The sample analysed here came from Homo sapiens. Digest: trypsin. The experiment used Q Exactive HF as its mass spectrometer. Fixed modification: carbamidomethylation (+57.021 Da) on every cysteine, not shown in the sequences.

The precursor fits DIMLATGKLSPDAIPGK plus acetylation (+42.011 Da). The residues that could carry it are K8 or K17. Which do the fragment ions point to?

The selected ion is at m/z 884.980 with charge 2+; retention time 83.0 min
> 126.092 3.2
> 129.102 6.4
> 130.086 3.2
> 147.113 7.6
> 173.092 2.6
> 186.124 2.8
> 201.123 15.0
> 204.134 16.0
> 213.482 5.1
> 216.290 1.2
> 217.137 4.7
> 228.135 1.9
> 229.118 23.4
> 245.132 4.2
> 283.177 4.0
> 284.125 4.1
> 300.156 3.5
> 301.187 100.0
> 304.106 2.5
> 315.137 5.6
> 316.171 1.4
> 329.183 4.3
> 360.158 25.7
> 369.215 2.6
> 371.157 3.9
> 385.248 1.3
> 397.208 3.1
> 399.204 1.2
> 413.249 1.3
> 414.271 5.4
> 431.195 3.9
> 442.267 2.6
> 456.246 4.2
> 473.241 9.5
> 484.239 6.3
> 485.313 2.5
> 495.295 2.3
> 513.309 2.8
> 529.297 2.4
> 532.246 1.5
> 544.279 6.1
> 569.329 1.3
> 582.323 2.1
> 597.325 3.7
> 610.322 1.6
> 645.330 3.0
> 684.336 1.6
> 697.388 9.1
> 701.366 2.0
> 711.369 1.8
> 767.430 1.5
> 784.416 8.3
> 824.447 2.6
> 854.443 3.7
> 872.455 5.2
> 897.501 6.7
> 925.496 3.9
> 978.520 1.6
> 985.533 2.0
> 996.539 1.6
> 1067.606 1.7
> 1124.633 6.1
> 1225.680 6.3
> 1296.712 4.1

Take y2 at 204.134, y3 at 301.187 and y7 at 697.388: this evidence fits K8 and not K17. Answer: K8 (DIMLATGK[+42.0106]LSPDAIPGK).

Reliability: 0.99
Marked peaks: 147.11 y1, 204.13 y2, 301.19 y3, 414.27 y4, 485.31 y5, 697.39 y7, 784.42 y8, 897.50 y9, 1067.61 y10, 1124.63 y11, 1225.68 y12, 1296.71 y13, 229.12 b2, 360.16 b3, 473.24 b4, 544.28 b5, 645.33 b6, 872.46 b8, 985.53 b9, 129.10 y1-H2O, 130.09 y1-NH3, 186.12 y2-H2O, 283.18 y3-H2O, 582.32 y6-H2O, 684.34 b7-H2O, 854.44 b8-H2O, 201.12 a2, 173.09 internal-AT, 217.14 internal-IM-CO, 228.14 internal-GK[+42.0106], 245.13 internal-IM, 284.13 internal-PDA, 300.16 internal-DAI, 316.17 internal-MLA, 329.18 internal-TGK[+42.0106], 371.16 internal-SPDA, 397.21 internal-PDAI, 442.27 internal-TGK[+42.0106]L, 126.09 immonium K(ac)-NH3